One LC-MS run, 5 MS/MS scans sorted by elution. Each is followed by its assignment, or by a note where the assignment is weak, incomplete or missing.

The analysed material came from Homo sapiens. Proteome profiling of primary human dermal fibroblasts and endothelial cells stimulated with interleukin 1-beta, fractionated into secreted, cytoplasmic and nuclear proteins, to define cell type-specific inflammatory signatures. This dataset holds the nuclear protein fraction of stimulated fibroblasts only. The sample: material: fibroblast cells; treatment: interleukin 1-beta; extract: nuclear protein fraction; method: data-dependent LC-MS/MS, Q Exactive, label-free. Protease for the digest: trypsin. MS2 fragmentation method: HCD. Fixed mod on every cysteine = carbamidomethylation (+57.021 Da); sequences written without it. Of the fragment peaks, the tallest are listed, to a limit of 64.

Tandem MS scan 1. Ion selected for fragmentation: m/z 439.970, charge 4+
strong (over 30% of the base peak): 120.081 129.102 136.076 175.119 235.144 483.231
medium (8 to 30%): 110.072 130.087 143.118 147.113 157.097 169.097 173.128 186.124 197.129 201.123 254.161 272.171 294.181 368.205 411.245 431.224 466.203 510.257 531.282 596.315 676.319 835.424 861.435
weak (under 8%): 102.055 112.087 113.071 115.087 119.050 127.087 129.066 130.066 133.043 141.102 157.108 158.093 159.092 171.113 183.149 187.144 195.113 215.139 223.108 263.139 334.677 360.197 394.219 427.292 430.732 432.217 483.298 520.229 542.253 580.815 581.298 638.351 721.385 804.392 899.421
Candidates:
1. RPNDIYVNM[Oxidation]KTDFK (0.90)
What each peak is: y1-H2O 129.10, imm. Y 136.08, b4 483.23, imm. F 120.08, int(YV-CO) 235.14, y2 294.18, y1 147.11, b2 254.16, y1-NH3 130.09, b4-NH3 466.20, b3 368.21, b5 596.32, y4 510.26, y5 638.35, imm. R-NH3 112.09, int(YV) 263.14, y6-CH4SO 721.39, y7 899.42

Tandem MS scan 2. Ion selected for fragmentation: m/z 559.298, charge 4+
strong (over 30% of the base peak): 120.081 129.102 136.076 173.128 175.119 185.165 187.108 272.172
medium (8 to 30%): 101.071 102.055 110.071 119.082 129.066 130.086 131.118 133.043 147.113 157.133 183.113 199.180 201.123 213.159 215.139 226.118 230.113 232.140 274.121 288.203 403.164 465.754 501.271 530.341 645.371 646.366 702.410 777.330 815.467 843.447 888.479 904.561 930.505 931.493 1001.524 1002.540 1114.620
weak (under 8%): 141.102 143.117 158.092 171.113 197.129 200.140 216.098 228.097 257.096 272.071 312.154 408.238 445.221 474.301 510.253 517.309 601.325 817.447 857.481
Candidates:
1. DVKDGKYSQVLAN[Deamidated]GLDNKLR (0.90)
What each peak is: y1 175.12, a2 187.11, imm. Y 136.08, y4 530.34, y5 645.37, y8 930.51, y7 815.47, imm. Q 101.07, y2 288.20, y8²⁺ 465.75, y9²⁺ 501.27, y10 1114.62, y7²⁺ 408.24, y3-NH3²⁺ 200.14, y1-NH3 158.09

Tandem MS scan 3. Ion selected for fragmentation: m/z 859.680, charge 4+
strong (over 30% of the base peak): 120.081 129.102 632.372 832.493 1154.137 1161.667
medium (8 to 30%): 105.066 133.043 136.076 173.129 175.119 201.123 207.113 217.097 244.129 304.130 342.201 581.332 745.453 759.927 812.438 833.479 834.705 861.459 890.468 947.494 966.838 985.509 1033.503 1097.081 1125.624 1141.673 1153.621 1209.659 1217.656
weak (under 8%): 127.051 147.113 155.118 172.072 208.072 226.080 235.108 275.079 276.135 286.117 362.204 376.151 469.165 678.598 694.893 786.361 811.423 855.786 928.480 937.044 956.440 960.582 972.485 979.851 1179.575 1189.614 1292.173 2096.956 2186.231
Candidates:
1. FSSCGGGGGSFGAGGGFGSRSLVNLGGSKSISISVAR via the M+1 peak (0.90)
What each peak is: imm. F 120.08, y8 832.49, y12 1161.67, y6 632.37, y26²⁺ 1217.66, y24²⁺ 1153.62, y1 175.12, b2-H2O 217.10, a2 207.11, y7 745.45, imm. C(cam) 133.04, b3-H2O 304.13, y12²⁺ 581.33, y14²⁺ 694.89, b2 235.11, y9 960.58, int(CGG) 275.08, int(GGG) 172.07, int(FGA) 276.14

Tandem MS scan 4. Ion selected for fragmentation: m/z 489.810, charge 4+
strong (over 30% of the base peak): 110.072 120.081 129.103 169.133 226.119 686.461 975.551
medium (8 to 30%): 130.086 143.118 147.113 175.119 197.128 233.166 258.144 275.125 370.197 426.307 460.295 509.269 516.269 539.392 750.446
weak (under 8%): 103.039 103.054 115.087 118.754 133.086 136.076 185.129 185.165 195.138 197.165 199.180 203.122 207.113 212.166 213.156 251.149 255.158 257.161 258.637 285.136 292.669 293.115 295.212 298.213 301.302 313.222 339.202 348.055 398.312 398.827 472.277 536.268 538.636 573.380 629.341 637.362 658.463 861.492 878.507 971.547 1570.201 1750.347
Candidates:
1. KAIIIFVPVPQLKSFQK (0.90)
What each peak is: imm. F 120.08, y1-H2O 129.10, b6 686.46, y8 975.55, y1 147.11, b5 539.39, b4 426.31, y4 509.27, y6 750.45, y1-NH3 130.09, y2-NH3 258.14, int(PQL) 339.20, a6 658.46, y5 637.36, b3 313.22, a4 398.31, y7 878.51, b3-H2O 295.21, int(AII) 298.21, y2-H2O 257.16, y7-NH3 861.49

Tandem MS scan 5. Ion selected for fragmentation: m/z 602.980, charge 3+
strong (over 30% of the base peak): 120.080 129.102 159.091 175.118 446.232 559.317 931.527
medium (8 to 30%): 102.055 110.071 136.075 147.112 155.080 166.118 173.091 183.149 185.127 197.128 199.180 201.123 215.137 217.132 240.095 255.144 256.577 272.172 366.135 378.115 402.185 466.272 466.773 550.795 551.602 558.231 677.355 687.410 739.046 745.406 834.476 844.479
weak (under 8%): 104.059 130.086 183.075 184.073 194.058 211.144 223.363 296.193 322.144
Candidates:
1. EANNFLWPFKLSSPR via the M+1 peak (0.55)
2. EANN[Deamidated]FLWPFKLSSPR (0.20)
3. EAN[Deamidated]NFLWPFKLSSPR (0.15)
What each peak is (best match): imm. F 120.08, y8 931.53, y5 559.32, y1 175.12, imm. W 159.09, y4 446.23, a1 102.06, y8²⁺ M+1 466.77, y7 834.48, y6 687.41, b5-H2O 558.23, a2 173.09, y2 272.17, int(LS) 201.12, y2-NH3 255.14, y9-NH3²⁺ 550.80, y8²⁺ 466.27, b2-H2O 183.08